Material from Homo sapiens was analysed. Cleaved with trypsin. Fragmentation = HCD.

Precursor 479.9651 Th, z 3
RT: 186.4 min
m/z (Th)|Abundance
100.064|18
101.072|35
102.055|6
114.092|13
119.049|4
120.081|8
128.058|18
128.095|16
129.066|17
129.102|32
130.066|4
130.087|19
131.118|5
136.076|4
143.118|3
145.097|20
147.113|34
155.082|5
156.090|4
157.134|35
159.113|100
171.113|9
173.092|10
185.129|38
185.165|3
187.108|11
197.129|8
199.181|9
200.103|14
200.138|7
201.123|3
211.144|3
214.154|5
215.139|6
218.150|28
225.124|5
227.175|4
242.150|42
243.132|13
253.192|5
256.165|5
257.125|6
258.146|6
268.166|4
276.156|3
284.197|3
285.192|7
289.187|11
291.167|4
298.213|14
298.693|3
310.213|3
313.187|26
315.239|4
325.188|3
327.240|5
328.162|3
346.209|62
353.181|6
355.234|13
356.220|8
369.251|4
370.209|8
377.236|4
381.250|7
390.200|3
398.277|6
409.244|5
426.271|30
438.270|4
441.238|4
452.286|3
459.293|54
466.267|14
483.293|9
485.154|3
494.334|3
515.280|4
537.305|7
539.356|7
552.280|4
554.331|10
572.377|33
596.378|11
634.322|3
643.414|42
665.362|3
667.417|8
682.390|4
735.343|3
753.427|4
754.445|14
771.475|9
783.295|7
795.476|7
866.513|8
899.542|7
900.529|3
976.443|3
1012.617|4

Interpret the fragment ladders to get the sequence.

The precursor's neutral mass is 1436.873 Da, given m/z 479.9651 and charge 3+.

The y ions, taken from the C-terminus, build up from water plus a proton (19.018):
y1 147.113: +128.095 = K
y2 218.150: +71.037 = A
y3 289.187: +71.037 = A
y4 346.209: +57.022 = G
y5 459.293: +113.084 = L/I
y6 572.377: +113.084 = L/I
y7 643.414: +71.037 = A
y8 771.475: +128.061 = Q
y? 1012.617: +241.142 = tentatively L/I + Q, order unknown
End of the y ladder to MH+: 425.26 = a gap that this step does not resolve

For the b series, read from the N-terminus and start from a proton (1.007):
b2 185.129: +184.122 = tentatively A + L/I, order unknown
b3 298.213: +113.084 = L/I
b4 426.271: +128.058 = Q
b5 539.356: +113.085 = L/I
b6 596.378: +57.022 = G
b7 667.417: +71.039 = A
b8 795.476: +128.059 = Q
b9 866.513: +71.037 = A

What the steps support is (184.122 Da)LQLGAQALLGAAK; they leave the rest open. Each L may be isoleucine.

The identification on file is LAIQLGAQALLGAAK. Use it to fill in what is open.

Gap 184.122 -> LA (184.121)
The peptide's calculated mass is 1436.871 Da.

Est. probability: 99%
Annotated peaks: y1 (147.113), y2 (218.150), y3 (289.187), y3++ (145.097), y4 (346.209), y5 (459.293), y6 (572.377), y7 (643.414), y8 (771.475), y11 (1012.617), b2 (185.129), b3 (298.213), b4 (426.271), b5 (539.356), b6 (596.378), b7 (667.417), b8 (795.476), b9 (866.513), y1-H2O (129.102), y1-NH3 (130.087), y2-H2O (200.138), y2-NH3 (201.123), y8-NH3 (754.445), b4-NH3 (409.244), a2 (157.134), a4 (398.277), GA internal (129.066), LG-CO internal (143.118), LG internal (171.113), LL-CO internal (199.181), AQ internal (200.103), IQ-CO internal (214.154), LL internal (227.175), IQ internal (242.150), GAQ internal (257.125), LLG internal (284.197), AIQ internal (313.187), GAQA internal (328.162), IQL internal (355.234), QLGA internal (370.209), imm Q (101.072)